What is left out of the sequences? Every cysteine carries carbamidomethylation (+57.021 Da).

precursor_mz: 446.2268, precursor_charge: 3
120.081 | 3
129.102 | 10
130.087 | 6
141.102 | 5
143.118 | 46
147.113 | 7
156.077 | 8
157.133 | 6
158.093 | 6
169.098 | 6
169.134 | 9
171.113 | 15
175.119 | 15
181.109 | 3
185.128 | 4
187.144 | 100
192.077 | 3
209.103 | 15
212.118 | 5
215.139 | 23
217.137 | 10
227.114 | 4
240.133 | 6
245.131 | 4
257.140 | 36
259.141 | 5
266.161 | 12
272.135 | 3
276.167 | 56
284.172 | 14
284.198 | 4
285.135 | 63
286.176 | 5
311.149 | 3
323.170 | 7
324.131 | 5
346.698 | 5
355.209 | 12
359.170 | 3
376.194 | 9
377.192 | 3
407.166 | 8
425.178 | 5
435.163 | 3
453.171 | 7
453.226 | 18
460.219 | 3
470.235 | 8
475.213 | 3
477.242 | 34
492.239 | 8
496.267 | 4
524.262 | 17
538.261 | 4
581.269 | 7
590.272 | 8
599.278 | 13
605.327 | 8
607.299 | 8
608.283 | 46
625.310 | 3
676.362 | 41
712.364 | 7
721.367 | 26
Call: HFPAATLEDAHK 0.99
Modifications: none
Calculated monoisotopic mass: 1335.6571 Da
Precursor error: +1.1 ppm
Cleavages seen: 9 of 11
Protein match: Glycine reductase complex protein GrdD (grdD, Q73R52)
Protein positions: 72-83
Residues whose order the peaks leave open: H1-F2, P3-A4
Peak identities:
120.081  immonium F
129.102  y1-H2O
130.087  y1-NH3
147.113  y1
227.114  b4²⁺
240.133  int(PAA)
257.140  a2
266.161  y2-H2O
284.172  y2
285.135  b2
286.176  int(ATL)
324.131  int(DAH)
355.209  y3
453.171  int(EDAH)
453.226  b4
470.235  y4
496.267  a5
524.262  b5
581.269  y5-H2O
599.278  y5
607.299  b6-H2O
625.310  b6
712.364  y6

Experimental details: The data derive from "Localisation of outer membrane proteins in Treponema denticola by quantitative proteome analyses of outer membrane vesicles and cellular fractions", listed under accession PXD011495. Sampled organism(s): Treponema denticola ATCC 35405. Recorded for this sample: strain: ATCC 35405. Digestion was done with trypsin. The peptide ions were fragmented by HCD; the mass spectrometer was Q Exactive.